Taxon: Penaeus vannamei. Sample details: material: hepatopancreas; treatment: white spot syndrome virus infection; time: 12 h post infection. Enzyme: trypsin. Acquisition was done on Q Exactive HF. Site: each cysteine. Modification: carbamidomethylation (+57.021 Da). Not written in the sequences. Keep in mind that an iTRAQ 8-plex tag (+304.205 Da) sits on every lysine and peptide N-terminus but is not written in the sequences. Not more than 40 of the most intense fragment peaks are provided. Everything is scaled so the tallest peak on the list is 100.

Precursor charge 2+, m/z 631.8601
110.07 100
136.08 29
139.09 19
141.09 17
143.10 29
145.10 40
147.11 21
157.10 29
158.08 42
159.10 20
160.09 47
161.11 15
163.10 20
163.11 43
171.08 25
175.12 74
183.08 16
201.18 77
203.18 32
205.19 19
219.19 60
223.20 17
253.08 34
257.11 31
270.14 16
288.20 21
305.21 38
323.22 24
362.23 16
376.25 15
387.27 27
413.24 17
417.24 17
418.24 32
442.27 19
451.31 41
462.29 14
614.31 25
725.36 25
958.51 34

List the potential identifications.
GHVYDVLR, 0.95

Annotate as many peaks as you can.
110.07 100 immonium H
136.08 29 immonium Y
139.09 19 n/a
141.09 17 n/a
143.10 29 n/a
145.10 40 n/a
147.11 21 n/a
157.10 29 n/a
158.08 42 n/a
159.10 20 n/a
160.09 47 n/a
161.11 15 n/a
163.10 20 n/a
163.11 43 n/a
171.08 25 n/a
175.12 74 y1
183.08 16 n/a
201.18 77 n/a
203.18 32 n/a
205.19 19 n/a
219.19 60 n/a
223.20 17 n/a
253.08 34 n/a
257.11 31 n/a
270.14 16 n/a
288.20 21 y2
305.21 38 n/a
323.22 24 n/a
362.23 16 b1
376.25 15 n/a
387.27 27 y3
413.24 17 n/a
417.24 17 n/a
418.24 32 n/a
442.27 19 n/a
451.31 41 n/a
462.29 14 n/a
614.31 25 n/a
725.36 25 n/a
958.51 34 n/a

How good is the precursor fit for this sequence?
Compared with the calculated m/z (631.8616), the error amounts to -2.3 ppm.

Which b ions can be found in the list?
b1.

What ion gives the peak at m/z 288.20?
mz=288.20; ion=y2; description=the last 2 residues (LR), charge 1+